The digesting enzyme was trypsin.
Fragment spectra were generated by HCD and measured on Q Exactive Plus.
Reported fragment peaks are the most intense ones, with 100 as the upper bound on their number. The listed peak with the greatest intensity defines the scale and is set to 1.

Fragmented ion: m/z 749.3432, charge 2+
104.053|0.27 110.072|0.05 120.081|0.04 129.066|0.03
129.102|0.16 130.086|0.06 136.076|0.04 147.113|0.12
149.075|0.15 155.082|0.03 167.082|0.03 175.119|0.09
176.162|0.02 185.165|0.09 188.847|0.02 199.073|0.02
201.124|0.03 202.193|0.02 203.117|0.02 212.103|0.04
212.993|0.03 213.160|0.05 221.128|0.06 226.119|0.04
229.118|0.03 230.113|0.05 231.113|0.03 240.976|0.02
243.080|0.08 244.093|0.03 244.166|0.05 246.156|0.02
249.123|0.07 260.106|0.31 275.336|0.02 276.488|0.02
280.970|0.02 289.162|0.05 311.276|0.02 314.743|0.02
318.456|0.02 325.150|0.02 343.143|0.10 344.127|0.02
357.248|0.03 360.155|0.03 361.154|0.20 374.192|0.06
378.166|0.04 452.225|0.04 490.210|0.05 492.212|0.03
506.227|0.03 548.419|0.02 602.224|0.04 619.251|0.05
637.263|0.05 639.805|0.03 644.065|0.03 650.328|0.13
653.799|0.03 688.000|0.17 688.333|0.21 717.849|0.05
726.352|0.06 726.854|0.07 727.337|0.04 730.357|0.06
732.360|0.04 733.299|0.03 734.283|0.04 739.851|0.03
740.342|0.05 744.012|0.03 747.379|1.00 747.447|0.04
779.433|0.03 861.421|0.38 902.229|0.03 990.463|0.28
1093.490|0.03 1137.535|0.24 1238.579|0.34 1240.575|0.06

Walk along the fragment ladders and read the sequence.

For the precursor at m/z 749.3432 in charge state 2+, the neutral mass is 1496.672 Da.

From a start of water plus a proton (19.018), the y ions read from the C-terminal end:
y1 175.119: +156.101 = R
y2 289.162: +114.043 = N
y3 452.225: +163.063 = Y
y5 650.328: +198.103 = a gap (could be P + T, in either order)
y6 747.379: +97.051 = P
y7 861.421: +114.042 = N
y8 990.463: +129.042 = E
y9 1137.535: +147.072 = F
y10 1238.579: +101.044 = T
From: last y ion; to: whole peptide (MH+); difference: 259.10 = a gap (could be M + Q, in either order)

From a start of one proton (1.007), the b ions read from the N-terminal end:
b2 260.106: +259.099 = a gap (could be M + Q, in either order)
b3 361.154: +101.048 = T
b5 637.263: +276.109 = a gap (could be E + F, in either order)

Combined: <gap 259.099>TFENP<gap 198.103>YNR. These steps give only the mass of each gap.

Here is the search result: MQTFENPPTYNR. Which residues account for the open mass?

MQ weighs 259.099, for the gap of 259.099.
PT weighs 198.100, for the gap of 198.103.
Total: 1496.672 Da calculated, 1496.672 Da from the precursor.

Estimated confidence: almost certain
Interpreted peaks:
175.119 y(1)
289.162 y(2)
452.225 y(3)
650.328 y(5)
747.379 y(6)
374.192 y(6)(2+)
861.421 y(7)
990.463 y(8)
1137.535 y(9)
1238.579 y(10)
260.106 b(2)
361.154 b(3)
637.263 b(5)
730.357 y(6)-NH3
243.080 b(2)-NH3
343.143 b(3)-H2O
344.127 b(3)-NH3
490.210 b(4)-H2O
619.251 b(5)-H2O
733.299 b(6)-H2O
734.283 b(6)-NH3
740.342 parent-H2O(2+)
212.103 int NP
221.128 int TF-CO
230.113 int QT
231.113 int TF-H2O
244.093 int EN
249.123 int TF
360.155 int TFE-H2O
378.166 int TFE
492.212 int TFEN
506.227 int QTFE
104.053 Imm-M
120.081 Imm-F
136.076 Imm-Y